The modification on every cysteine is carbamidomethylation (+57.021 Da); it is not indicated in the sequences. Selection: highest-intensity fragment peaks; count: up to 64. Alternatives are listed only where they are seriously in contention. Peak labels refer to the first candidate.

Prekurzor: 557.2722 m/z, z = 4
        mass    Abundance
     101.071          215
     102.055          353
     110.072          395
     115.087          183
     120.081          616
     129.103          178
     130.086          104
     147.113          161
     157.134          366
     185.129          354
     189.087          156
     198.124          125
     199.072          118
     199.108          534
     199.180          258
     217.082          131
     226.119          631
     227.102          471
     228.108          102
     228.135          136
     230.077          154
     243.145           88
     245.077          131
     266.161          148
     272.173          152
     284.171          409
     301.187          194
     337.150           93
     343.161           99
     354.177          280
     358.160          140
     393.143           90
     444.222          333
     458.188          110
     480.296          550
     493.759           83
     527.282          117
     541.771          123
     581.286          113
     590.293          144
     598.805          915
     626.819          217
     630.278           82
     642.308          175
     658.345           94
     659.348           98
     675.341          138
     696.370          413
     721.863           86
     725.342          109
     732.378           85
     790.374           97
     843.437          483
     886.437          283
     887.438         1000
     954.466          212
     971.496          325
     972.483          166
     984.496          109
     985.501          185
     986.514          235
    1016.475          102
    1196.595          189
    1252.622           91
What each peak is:
* 147.113 = y1
* 284.171 = y2
* 480.296 = y4
* 696.370 = y6
* 843.437 = y7
* 971.496 = y8
* 1196.595 = y10
* 598.805 = y10++
* 185.129 = b2
* 527.282 = b5
* 642.308 = b6
* 129.103 = y1-H2O
* 130.086 = y1-NH3
* 266.161 = y2-H2O
* 954.466 = y8-NH3
* 541.771 = y9-NH3++
* 590.293 = y10-NH3++
* 725.342 = b7-H2O
* 157.134 = a2
* 189.087 = internal-DT-CO
* 198.124 = internal-PQ-CO
* 199.072 = internal-DT-H2O
* 199.108 = internal-EP-CO
* 217.082 = internal-DT
* 226.119 = internal-PQ
* 227.102 = internal-EP
* 228.135 = internal-LN
* 230.077 = internal-ND
* 343.161 = internal-LND
* 354.177 = internal-PQQ
* 458.188 = internal-LNDD
* 101.071 = imm Q
* 102.055 = imm E
* 110.072 = imm H
* 120.081 = imm F
Match: LALNDDTASEPQQFSEPVHK
Estimated probability: 99%
Chemical formula: C96H148N26O35
Monoisotopic mass: 2225.0600 Da
Intensity explained: 67%
Bond coverage: 10 of 19
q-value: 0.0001
Order not fixed by the main ion series: L1-A2, L3-D5, T7-E10, P11-Q12, S15-E16, P17-V18

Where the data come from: The protease used was trypsin. Spectra were recorded on Q Exactive using HCD fragmentation.